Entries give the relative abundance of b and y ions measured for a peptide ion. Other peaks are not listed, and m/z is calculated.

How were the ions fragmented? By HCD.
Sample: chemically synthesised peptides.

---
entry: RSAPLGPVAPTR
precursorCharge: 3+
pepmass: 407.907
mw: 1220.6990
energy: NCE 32
mz: [158.092, 175.119, 187.113, 206.619, 222.632, 244.140, 276.167, 291.672, 315.178, 320.692, 340.198, 373.219, 412.230, 444.257, 525.314, 543.325, 582.336, 640.378, 679.389, 697.399, 778.457, 810.483]
intensity: [8, 43, 6, 6, 1, 3, 4, 5, 78, 16, 1, 46, 8, 86, 19, 54, 100, 24, 2, 22, 2, 2]
annotation: ["b3(2+)", "y1", "y3(2+)", "b4(2+)", "y4(2+)", "b2", "y2", "b6(2+)", "b3", "y6(2+)", "b7(2+)", "y3", "b4", "y4", "b5", "y5", "b6", "y6", "b7", "y7", "b8", "y8"]

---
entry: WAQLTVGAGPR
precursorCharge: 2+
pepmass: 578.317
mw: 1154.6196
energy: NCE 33
mz: [175.119, 258.124, 272.172, 329.188, 329.193, 386.182, 457.252, 556.320, 657.368, 770.452, 898.510, 969.548]
intensity: [35, 16, 7, 17, 17, 35, 59, 40, 100, 76, 80, 52]
annotation: ["y1", "b2", "y2", "y7(2+)", "y3", "b3", "y5", "y6", "y7", "y8", "y9", "y10"]

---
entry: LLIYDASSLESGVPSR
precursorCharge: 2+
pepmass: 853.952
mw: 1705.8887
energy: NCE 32
mz: [175.119, 227.175, 262.151, 340.259, 359.204, 458.272, 503.323, 515.294, 602.326, 618.350, 689.387, 731.368, 776.419, 844.452, 863.451, 931.484, 976.535, 1018.516, 1089.553, 1105.578, 1204.580, 1367.644, 1480.728, 1593.812]
intensity: [7, 100, 2, 18, 72, 5, 1, 13, 30, 2, 2, 28, 1, 18, 1, 29, 1, 44, 41, 1, 50, 61, 18, 1]
annotation: ["y1", "b2", "y2", "b3", "y3", "y4", "b4", "y5", "y6", "b5", "b6", "y7", "b7", "y8", "b8", "y9", "b9", "y10", "y11", "b10", "y12", "y13", "y14", "y15"]

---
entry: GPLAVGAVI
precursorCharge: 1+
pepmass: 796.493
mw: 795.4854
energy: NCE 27
mz: [132.102, 155.081, 231.170, 268.166, 339.203, 359.229, 438.271, 458.297, 495.293, 529.334, 566.330, 665.398]
intensity: [2, 3, 5, 20, 55, 2, 77, 14, 27, 7, 100, 82]
annotation: ["y1", "b2", "y2", "b3", "b4", "y4", "b5", "y5", "b6", "y6", "b7", "b8"]

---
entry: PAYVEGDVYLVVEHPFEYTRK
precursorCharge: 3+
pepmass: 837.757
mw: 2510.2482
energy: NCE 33
mz: [147.113, 169.097, 332.160, 404.262, 431.229, 470.748, 539.277, 560.271, 567.325, 696.367, 702.867, 732.320, 759.409, 831.388, 840.941, 843.436, 890.475, 940.489, 976.499, 1041.021, 1077.548, 1090.555, 1172.086, 1206.590, 1305.659, 1305.672, 1404.727, 1517.811, 1680.874]
intensity: [8, 100, 76, 5, 12, 7, 5, 5, 9, 5, 8, 6, 6, 6, 11, 6, 11, 80, 12, 15, 45, 7, 7, 31, 40, 40, 23, 16, 11]
annotation: ["y1", "b2", "b3", "y3", "b4", "y7(2+)", "y8(2+)", "b5", "y4", "y5", "y11(2+)", "b7", "y12(2+)", "b8", "y13(2+)", "y6", "y14(2+)", "y7", "y16(2+)", "y17(2+)", "y8", "y18(2+)", "y19(2+)", "y9", "y10", "b12", "y11", "y12", "y13"]

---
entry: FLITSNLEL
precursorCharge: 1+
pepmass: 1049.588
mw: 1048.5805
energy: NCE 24
mz: [261.160, 374.244, 475.292, 488.271, 562.324, 575.304, 676.351, 676.366, 789.435, 789.451, 918.493]
intensity: [5, 8, 12, 5, 7, 12, 69, 69, 100, 100, 64]
annotation: ["b2", "b3", "b4", "y4", "b5", "y5", "y6", "b6", "y7", "b7", "b8"]

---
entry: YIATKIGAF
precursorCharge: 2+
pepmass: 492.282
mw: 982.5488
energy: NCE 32
mz: [166.086, 237.123, 277.155, 407.229, 535.324, 636.372, 707.409, 820.493]
intensity: [55, 10, 24, 9, 20, 18, 100, 11]
annotation: ["y1", "y2", "b2", "y4", "y5", "y6", "y7", "y8"]

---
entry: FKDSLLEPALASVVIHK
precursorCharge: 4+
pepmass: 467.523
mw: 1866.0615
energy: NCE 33
mz: [147.113, 248.666, 284.172, 345.550, 377.235, 391.198, 397.256, 433.777, 469.295, 478.230, 496.324, 517.821, 591.314, 595.393, 682.425, 686.380, 704.398, 753.462, 833.440, 866.546, 937.583]
intensity: [31, 9, 54, 28, 11, 10, 36, 10, 12, 7, 38, 100, 52, 17, 52, 14, 36, 62, 9, 42, 25]
annotation: ["y1", "y4(2+)", "y2", "y10(3+)", "y7(2+)", "b3", "y3", "y8(2+)", "y9(2+)", "b4", "y4", "y10(2+)", "b5", "y5", "y6", "b13(2+)", "b6", "y7", "b7", "y8", "y9"]

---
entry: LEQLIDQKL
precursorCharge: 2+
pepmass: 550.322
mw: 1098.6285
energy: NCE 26
mz: [132.102, 243.134, 260.197, 308.687, 371.193, 388.255, 429.258, 484.277, 484.774, 493.779, 503.282, 597.361, 616.366, 712.388, 729.451, 857.509, 968.541, 986.552]
intensity: [9, 91, 30, 4, 77, 35, 24, 49, 2, 9, 82, 20, 81, 11, 77, 100, 10, 37]
annotation: ["y1", "b2", "y2", "y5(2+)", "b3", "y3", "y7(2+)", "b4", "b8(2+)", "y8(2+)", "y4", "b5", "y5", "b6", "y6", "y7", "b8", "y8"]

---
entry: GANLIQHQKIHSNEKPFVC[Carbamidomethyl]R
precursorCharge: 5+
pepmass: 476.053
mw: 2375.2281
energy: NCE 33
mz: [129.066, 175.119, 243.109, 335.150, 339.673, 356.193, 403.721, 425.208, 434.218, 468.242, 505.601, 525.263, 548.288, 568.779, 581.286, 593.974, 599.324, 636.660, 637.309, 674.355, 678.339, 693.851, 712.049, 734.394, 757.898, 806.434, 821.928, 890.457, 1049.520, 1136.552, 1273.611]
intensity: [28, 6, 10, 8, 46, 2, 4, 9, 24, 4, 4, 4, 5, 19, 26, 35, 4, 8, 22, 24, 100, 6, 4, 3, 5, 4, 7, 5, 2, 2, 2]
annotation: ["b2", "y1", "b3", "y2", "y5(2+)", "b4", "y6(2+)", "y10(3+)", "y3", "y7(2+)", "y12(3+)", "y8(2+)", "y13(3+)", "y9(2+)", "y4", "y14(3+)", "b16(3+)", "y15(3+)", "y10(2+)", "y16(3+)", "y5", "y11(2+)", "y17(3+)", "b7", "y12(2+)", "y6", "y13(2+)", "y14(2+)", "y8", "y9", "y10"]

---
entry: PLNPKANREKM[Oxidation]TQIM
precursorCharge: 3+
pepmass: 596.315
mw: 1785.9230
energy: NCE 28
mz: [150.058, 211.144, 263.142, 325.187, 550.335, 574.830, 683.352, 698.872, 731.879, 762.901, 788.900, 819.443, 845.442]
intensity: [34, 51, 37, 56, 5, 6, 11, 7, 93, 61, 100, 33, 24]
annotation: ["y1", "b2", "y2", "b3", "b5", "b10(2+)", "y11(2+)", "b12(2+)", "y12(2+)", "b13(2+)", "y13(2+)", "b14(2+)", "y14(2+)"]

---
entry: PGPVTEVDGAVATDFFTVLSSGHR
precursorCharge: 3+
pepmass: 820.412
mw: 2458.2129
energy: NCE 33
mz: [155.081, 175.119, 252.134, 312.178, 328.677, 351.203, 369.199, 428.735, 452.250, 456.231, 502.270, 543.263, 575.804, 581.293, 656.347, 680.361, 683.841, 719.360, 755.416, 795.388, 852.410, 856.464, 923.447, 1003.532, 1022.515, 1055.016, 1093.552, 1150.600, 1194.600, 1265.627, 1309.627, 1366.675, 1437.712, 1456.695]
intensity: [14, 20, 4, 5, 3, 27, 13, 7, 8, 26, 5, 81, 3, 16, 100, 26, 3, 5, 56, 21, 14, 93, 60, 54, 38, 3, 17, 19, 4, 20, 36, 18, 14, 9]
annotation: ["b2", "y1", "b3", "y2", "y6(2+)", "b4", "y3", "y8(2+)", "b5", "y4", "y9(2+)", "y5", "y10(2+)", "b6", "y6", "b7", "y12(2+)", "y13(2+)", "y7", "b8", "b9", "y8", "b10", "y9", "b11", "y20(2+)", "b12", "y10", "b13", "y11", "b14", "y12", "y13", "b15"]